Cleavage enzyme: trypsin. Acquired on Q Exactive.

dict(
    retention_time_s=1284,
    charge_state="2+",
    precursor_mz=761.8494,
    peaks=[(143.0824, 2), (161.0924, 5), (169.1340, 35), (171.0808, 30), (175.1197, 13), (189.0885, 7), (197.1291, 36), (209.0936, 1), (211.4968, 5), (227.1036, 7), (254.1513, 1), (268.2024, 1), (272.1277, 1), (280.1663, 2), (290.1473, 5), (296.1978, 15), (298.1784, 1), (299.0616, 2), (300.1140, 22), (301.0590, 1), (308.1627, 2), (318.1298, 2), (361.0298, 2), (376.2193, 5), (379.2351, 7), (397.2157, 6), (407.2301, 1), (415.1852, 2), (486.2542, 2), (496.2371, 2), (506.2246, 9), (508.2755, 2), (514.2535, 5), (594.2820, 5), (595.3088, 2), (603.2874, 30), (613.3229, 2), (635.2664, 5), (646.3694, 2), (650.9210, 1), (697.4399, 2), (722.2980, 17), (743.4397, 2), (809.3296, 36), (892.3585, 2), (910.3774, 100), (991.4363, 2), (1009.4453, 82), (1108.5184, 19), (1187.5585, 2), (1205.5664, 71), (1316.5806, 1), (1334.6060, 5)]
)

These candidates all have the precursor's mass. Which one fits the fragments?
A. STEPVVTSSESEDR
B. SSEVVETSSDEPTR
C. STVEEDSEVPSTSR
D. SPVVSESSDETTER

A.

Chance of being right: 99%
Peak annotations:
175.12: y1
290.15: y2
506.22: y4
635.27: y5
722.30: y6
809.33: y7
910.38: y8
1009.45: y9
1108.52: y10
1205.57: y11
603.29: y11 2+
1334.61: y12
189.09: b2
318.13: b3
415.19: b4
514.25: b5
613.32: b6
892.36: y8-H2O
991.44: y9-H2O
1187.56: y11-H2O
594.28: y11-H2O 2+
496.24: b5-H2O
595.31: b6-H2O
161.09: a2
486.25: a5
169.13: internal PV-CO
197.13: internal PV
209.09: internal EP-H2O
227.10: internal EP
296.20: internal PVV